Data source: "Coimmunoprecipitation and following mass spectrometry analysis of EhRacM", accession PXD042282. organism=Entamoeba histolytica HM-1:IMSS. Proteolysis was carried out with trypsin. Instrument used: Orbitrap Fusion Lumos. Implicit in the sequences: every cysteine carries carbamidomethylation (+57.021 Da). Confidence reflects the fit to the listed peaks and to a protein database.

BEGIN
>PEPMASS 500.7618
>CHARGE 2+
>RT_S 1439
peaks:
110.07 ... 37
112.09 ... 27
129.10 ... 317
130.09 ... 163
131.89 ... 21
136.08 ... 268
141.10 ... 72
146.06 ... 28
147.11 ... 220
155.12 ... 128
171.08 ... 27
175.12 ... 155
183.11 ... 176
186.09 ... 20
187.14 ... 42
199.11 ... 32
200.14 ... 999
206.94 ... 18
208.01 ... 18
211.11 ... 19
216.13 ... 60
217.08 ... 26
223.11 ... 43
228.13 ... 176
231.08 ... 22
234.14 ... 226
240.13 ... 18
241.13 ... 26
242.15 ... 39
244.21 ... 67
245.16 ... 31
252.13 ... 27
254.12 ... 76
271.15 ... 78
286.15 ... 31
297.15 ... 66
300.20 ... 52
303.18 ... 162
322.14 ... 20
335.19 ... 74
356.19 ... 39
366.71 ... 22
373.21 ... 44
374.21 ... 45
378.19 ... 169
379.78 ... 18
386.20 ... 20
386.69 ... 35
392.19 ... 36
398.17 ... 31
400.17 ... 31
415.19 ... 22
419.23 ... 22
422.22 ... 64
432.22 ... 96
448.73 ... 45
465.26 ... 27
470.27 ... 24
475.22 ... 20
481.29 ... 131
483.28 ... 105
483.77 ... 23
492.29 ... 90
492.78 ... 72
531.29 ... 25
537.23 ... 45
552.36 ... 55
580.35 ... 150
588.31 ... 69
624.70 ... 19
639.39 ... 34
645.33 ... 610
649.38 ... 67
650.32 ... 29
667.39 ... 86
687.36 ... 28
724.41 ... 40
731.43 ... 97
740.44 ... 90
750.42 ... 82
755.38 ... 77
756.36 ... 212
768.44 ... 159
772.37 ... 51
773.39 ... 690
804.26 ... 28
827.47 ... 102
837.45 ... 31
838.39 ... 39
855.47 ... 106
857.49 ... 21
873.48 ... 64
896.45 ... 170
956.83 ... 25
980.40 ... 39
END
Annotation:
immonium R-NH3: 112.09
y1: 175.12
QG internal: 186.09
a2: 200.14
b2-NH3: 211.11
b2: 228.13
IQ internal: 242.15
y2-NH3: 286.15
y2: 303.18
b3: 356.19
y7-H2O++: 378.19
y3-NH3: 415.19
y3: 432.22
y4: 531.29
y5: 588.31
y6: 645.33
y7-H2O: 755.38
y7-NH3: 756.36
y7: 773.39
Candidates:
* NIQGGVEQR, almost certain, 99%
Mods: none; Formula: C40H69N15O15; Monoisotopic mass: 999.5098 Da; Mass error: -0.7 ppm; Bond coverage: 7 of 8; Observed mass: 999.509 Da; Residues whose order the peaks leave open: N1-I2